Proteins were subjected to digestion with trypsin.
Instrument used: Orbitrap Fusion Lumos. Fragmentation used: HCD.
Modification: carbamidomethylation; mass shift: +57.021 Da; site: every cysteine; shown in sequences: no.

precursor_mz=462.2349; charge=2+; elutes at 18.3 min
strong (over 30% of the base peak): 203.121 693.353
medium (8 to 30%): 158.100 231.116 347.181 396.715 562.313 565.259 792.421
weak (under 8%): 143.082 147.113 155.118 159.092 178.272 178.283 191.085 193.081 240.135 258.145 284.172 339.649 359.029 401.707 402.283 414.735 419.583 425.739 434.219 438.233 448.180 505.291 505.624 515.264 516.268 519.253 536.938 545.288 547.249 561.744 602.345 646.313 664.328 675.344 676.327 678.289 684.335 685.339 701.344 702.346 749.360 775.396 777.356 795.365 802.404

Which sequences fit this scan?
MVMCRVK [high, 99%]

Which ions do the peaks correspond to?
ion	m/z
y1	147.113
y3	402.283
y4	562.313
y5	693.353
y5^2+	347.181
y6	792.421
y6^2+	396.715
b2	231.116
b5	678.289
b5^2+	339.649
b6	777.356
y4-17	545.288
y5-17	676.327
y6-17	775.396
a2	203.121
a6	749.360
int. MCR	448.180
int. VMCR	547.249

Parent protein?
Serine/threonine-protein kinase D3 (PRKD3, O94806, Homo sapiens), residues 263 to 269 (not unique: other genes encoding it, 1).

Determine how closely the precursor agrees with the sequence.
The calculated m/z equals 462.2348; accordingly, the error equals +0.2 ppm.

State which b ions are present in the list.
b2, b5 and b6.

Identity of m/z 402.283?
m/z: 402.283 | Ion: y3 | Description: the last 3 residues (RVK), charge 1+